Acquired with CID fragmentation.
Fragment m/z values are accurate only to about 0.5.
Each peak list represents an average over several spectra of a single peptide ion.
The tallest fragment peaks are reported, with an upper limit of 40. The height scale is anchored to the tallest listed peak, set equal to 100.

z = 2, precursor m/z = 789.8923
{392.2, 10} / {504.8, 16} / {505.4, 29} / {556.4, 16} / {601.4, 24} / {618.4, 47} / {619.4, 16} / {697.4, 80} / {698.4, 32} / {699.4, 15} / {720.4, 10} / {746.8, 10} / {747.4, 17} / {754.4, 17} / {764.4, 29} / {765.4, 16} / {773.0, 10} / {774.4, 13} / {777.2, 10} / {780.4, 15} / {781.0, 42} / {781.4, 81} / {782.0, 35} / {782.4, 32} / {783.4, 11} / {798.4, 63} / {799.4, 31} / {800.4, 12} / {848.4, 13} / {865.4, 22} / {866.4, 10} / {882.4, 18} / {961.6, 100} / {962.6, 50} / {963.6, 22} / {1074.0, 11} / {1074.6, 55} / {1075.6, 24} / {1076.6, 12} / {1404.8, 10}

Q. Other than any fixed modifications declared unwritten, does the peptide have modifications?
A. No, there is none to report.

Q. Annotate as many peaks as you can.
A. 697.4 [y5] | 798.4 [y6] | 961.6 [y7] | 1074.6 [y8] | 392.2 [b3] | 505.4 [b4] | 618.4 [b5] | 882.4 [b7] | 1404.8 [b11] | 780.4 [y6-H2O] | 601.4 [b5-NH3] | 764.4 [b6-NH3] | 865.4 [b7-NH3] | 781.0 [p-H2O++] | 619.4 [b5 isotope] | 698.4 [y5 isotope] | 765.4 [b6-NH3 isotope] | 799.4 [y6 isotope] | 866.4 [b7-NH3 isotope] | 962.6 [y7 isotope] | 1075.6 [y8 isotope]

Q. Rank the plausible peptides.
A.
- NYNLLYTPFFMR (confidence 0.99)